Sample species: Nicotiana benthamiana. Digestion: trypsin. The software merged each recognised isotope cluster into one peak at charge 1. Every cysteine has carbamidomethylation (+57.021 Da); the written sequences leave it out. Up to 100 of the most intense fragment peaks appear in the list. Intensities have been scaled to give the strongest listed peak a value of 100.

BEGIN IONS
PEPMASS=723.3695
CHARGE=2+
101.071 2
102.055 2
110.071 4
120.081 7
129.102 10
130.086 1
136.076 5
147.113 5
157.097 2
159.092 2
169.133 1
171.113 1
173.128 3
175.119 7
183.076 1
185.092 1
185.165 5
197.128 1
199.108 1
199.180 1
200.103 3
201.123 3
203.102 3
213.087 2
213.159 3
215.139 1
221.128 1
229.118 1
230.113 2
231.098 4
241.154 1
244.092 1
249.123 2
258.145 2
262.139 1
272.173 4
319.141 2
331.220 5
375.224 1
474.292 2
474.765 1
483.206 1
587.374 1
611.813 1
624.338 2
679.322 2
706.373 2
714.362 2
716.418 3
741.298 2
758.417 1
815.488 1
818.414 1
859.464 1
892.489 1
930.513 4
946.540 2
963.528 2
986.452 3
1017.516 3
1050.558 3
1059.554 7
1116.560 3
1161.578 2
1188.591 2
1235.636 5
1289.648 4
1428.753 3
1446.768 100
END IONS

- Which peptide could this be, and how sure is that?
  {"GVTEEDVEIVLDK": "99%"}

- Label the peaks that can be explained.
  Imm-E: 102.055
a2: 129.102
y1-17: 130.086
y1: 147.113
b2: 157.097
b3: 258.145
y2: 262.139
y3: 375.224
y4: 474.292
y5: 587.374
parent-18^2: 714.362
y6: 716.418
y7: 815.488
y8: 930.513
y9: 1059.554
y10: 1188.591
y11: 1289.648

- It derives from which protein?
  Cullin-3A-like isoform X1 (LOC104233584, A0A1U7XFR5, Nicotiana sylvestris), residues 393 to 405 (shared; other genes: 1).